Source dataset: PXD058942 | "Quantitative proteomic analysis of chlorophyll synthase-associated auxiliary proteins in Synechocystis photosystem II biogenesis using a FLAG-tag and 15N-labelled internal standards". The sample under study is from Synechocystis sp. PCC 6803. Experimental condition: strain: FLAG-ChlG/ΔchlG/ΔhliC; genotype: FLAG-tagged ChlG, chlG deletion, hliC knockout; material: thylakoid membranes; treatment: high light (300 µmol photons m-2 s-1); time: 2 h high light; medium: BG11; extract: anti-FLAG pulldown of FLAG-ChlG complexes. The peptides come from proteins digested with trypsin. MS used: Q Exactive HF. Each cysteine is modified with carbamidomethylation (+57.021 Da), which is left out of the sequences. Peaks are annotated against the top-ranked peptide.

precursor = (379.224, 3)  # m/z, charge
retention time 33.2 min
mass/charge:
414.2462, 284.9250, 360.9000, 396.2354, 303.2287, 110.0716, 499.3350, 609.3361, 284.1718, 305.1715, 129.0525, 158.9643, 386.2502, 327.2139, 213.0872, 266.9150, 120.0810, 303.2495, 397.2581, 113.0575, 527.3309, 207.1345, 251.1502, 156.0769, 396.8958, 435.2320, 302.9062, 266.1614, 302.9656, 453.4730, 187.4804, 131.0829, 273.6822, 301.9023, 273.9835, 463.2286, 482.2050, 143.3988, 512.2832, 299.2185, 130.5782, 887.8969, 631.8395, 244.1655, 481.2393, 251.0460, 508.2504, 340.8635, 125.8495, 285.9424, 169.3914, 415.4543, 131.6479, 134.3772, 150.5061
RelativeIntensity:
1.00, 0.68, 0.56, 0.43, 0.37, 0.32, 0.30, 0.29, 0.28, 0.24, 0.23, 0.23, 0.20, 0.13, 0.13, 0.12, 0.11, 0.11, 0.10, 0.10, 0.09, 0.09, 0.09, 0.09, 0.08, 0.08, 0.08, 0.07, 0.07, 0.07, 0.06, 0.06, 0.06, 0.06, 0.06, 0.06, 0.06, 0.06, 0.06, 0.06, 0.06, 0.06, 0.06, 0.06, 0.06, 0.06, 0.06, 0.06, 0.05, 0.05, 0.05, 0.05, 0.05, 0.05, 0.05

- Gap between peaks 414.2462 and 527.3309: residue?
  It works out to 113.0847, which fits leucine or isoleucine (L/I) (residue mass 113.0841).

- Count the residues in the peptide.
  Length: 10 residues.

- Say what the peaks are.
  284.17: y2 +HK
397.26: y3 +I
512.28: y4 +D
609.34: y5 +P
305.17: y5^2
327.21: b3 +RGI
414.25: b4 +S
527.33: b5 +L
266.16: y2-18
396.24: b4-18
299.22: a3
386.25: a4
499.34: a5
463.23: int PDIH
110.07: immonium H

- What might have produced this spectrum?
  RGISLPDIHK
Posterior probability: 99%

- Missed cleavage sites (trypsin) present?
  Yes: after R1 (1 in all).